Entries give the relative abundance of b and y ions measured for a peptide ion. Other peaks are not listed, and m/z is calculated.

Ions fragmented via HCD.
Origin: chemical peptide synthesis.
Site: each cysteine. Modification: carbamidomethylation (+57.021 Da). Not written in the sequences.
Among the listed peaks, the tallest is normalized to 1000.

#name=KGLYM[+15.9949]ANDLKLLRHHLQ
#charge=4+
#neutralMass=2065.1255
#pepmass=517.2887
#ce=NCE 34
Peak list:
147.076 1000 [y1]
186.124 60 [b2]
260.160 300 [y2]
299.208 150 [b3]
305.157 180 [b5++]
340.675 20 [b6++]
386.580 130 [y9+++]
397.219 170 [y3]
424.923 40 [y10+++]
455.210 30 [b8++]
458.777 200 [y7++]
462.271 900 [b4]
462.937 30 [y11+++]
511.625 20 [b13+++]
522.825 370 [y8++]
534.278 80 [y4]
557.312 50 [b14+++]
579.367 310 [y9++]
589.982 80 [y14+++]
602.998 140 [b15+++]
609.307 140 [b5]
627.677 20 [y15+++]
632.342 40 [b11++]
636.880 340 [y10++]
640.693 70 [b16+++]
646.684 80 [y16+++]
680.344 90 [b6]
690.379 100 [y5]
693.902 290 [y11++]
729.420 390 [y12++]
802.938 130 [y13++]
803.464 270 [y6]
835.464 70 [b14++]
884.470 90 [y14++]
903.993 40 [b15++]
909.413 120 [b8]
916.548 150 [y7]
1044.642 60 [y8]
END

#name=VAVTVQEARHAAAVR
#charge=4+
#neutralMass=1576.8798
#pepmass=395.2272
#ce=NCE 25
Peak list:
171.113 290 [b2]
175.119 40 [y1]
270.181 10 [b3]
284.503 10 [y8+++]
312.682 10 [y6++]
345.224 30 [y3]
370.204 30 [y10+++]
371.229 20 [b4]
390.733 10 [y7++]
403.227 110 [y11+++]
416.262 60 [y4]
426.252 120 [y8++]
436.909 250 [y12+++]
469.932 330 [y13+++]
487.299 40 [y5]
490.773 190 [y9++]
493.611 190 [y14+++]
554.802 700 [y10++]
604.336 560 [y11++]
624.358 20 [y6]
654.860 1000 [y12++]
704.394 20 [y13++]
END

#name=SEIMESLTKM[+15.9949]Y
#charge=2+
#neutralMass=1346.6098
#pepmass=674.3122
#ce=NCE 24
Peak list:
182.081 230 [y1]
217.082 820 [b2]
329.117 680 [y2]
330.166 790 [b3]
457.212 330 [y3]
461.206 210 [b4]
509.733 70 [y8++]
510.258 120 [b9++]
558.259 420 [y4]
566.275 370 [y9++]
583.775 410 [b10++]
590.249 250 [b5]
630.796 20 [y10++]
671.343 230 [y5]
677.281 110 [b6]
758.375 690 [y6]
790.365 130 [b7]
887.418 740 [y7]
891.413 250 [b8]
1018.458 1000 [y8]
1131.542 370 [y9]
1166.543 250 [b10]
END

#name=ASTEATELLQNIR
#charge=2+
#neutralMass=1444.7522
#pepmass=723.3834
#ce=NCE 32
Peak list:
159.076 80 [b2]
175.119 200 [y1]
260.124 40 [b3]
288.203 120 [y2]
389.167 150 [b4]
402.246 310 [y3]
460.204 60 [b5]
530.305 650 [y4]
561.251 30 [b6]
643.389 800 [y5]
690.294 30 [b7]
756.473 710 [y6]
803.378 20 [b8]
885.515 570 [y7]
986.563 1000 [y8]
1057.600 660 [y9]
1186.643 200 [y10]
1287.690 50 [y11]
END

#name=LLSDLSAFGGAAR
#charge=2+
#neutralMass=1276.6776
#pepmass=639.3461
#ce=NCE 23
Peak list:
175.119 50 [y1]
227.175 680 [b2]
246.156 60 [y2]
314.207 130 [b3]
317.193 40 [y3]
374.215 110 [y4]
425.233 20 [y9++]
429.234 350 [b4]
431.236 410 [y5]
526.262 180 [y11++]
542.318 300 [b5]
578.305 520 [y6]
582.804 120 [y12++]
629.350 110 [b6]
649.342 460 [y7]
700.388 100 [b7]
736.374 910 [y8]
847.456 80 [b8]
849.458 190 [y9]
904.477 20 [b9]
964.485 160 [y10]
1032.536 10 [b11]
1051.517 1000 [y11]
1164.601 40 [y12]
END

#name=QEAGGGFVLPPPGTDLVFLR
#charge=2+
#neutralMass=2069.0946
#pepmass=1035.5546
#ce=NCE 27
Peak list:
258.108 20 [b2]
329.146 20 [b3]
435.271 20 [y3]
606.343 70 [y11++]
647.278 30 [b7]
647.424 20 [y5]
746.347 90 [b8]
859.431 180 [b9]
956.484 20 [b10]
1017.573 40 [y9]
1114.625 80 [y10]
1211.678 1000 [y11]
1324.762 160 [y12]
1423.831 60 [y13]
1570.899 10 [y14]
END

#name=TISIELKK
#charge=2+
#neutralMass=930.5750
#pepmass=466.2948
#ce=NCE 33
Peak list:
147.113 60 [y1]
215.139 200 [b2]
275.208 170 [y2]
302.171 40 [b3]
359.229 20 [y6++]
388.292 130 [y3]
415.255 20 [b4]
415.771 30 [y7++]
517.334 120 [y4]
630.419 80 [y5]
717.451 1000 [y6]
830.535 30 [y7]
END

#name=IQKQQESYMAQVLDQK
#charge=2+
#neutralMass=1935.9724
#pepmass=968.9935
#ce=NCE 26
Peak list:
242.150 357 [b2]
275.171 500 [y2]
370.245 71 [b3]
390.198 214 [y3]
498.303 286 [b4]
503.282 286 [y4]
602.351 214 [y5]
626.362 143 [b5]
730.409 143 [y6]
755.405 143 [b6]
801.446 214 [y7]
848.422 1000 [y14++]
912.451 143 [y15++]
932.487 214 [y8]
1005.500 71 [b8]
1095.550 143 [y9]
1136.541 143 [b9]
1182.582 286 [y10]
1311.625 214 [y11]
1335.636 71 [b11]
1434.705 71 [b12]
1439.683 214 [y12]
1567.742 143 [y13]
1662.816 143 [b14]
END